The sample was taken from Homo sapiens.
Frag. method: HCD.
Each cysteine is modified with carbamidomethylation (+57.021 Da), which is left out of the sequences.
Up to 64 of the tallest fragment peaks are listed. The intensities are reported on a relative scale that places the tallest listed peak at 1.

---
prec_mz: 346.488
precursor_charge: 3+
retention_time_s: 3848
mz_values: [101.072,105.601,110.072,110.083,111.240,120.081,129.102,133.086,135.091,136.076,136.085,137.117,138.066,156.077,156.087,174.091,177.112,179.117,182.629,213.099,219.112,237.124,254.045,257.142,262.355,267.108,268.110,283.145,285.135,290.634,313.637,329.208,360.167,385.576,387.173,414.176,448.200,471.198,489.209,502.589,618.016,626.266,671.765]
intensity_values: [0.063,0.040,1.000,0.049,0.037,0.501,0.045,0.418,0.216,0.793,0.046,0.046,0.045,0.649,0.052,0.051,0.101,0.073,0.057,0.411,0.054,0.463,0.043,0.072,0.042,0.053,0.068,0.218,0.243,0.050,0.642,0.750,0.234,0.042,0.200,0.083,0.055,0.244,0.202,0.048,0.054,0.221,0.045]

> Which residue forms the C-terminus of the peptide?
Histidine, written H.

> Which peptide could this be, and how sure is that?
TYFHEFGH
Certainty: high

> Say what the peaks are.
imm. H (110.072), imm. Y (136.076), y1 (156.077), y5 2+ (313.637), imm. F (120.081), a2 (237.124), y2 (213.099), y4-H2O (471.198), int(FH) (285.135), y3 (360.167), y5 (626.266), y4 (489.209), y6 2+ (387.173), int(FHE) (414.176), int(FH-CO) (257.142), int(YFH) (448.200), int(HE) (267.108), y1-H2O (138.066)

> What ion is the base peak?
The annotation at m/z 110.072 is imm. H, which stands for the immonium ion of histidine.

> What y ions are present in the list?
y1, y2, y3, y4, y5 and y6.

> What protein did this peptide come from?
Neurolysin, mitochondrial (NLN, Q9BYT8), residues 494 to 501 (other genes whose proteins hold it: 1).

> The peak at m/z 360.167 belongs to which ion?
The peak at m/z 360.167 is assigned to y3, which represents the last 3 residues (FGH), charge 1+.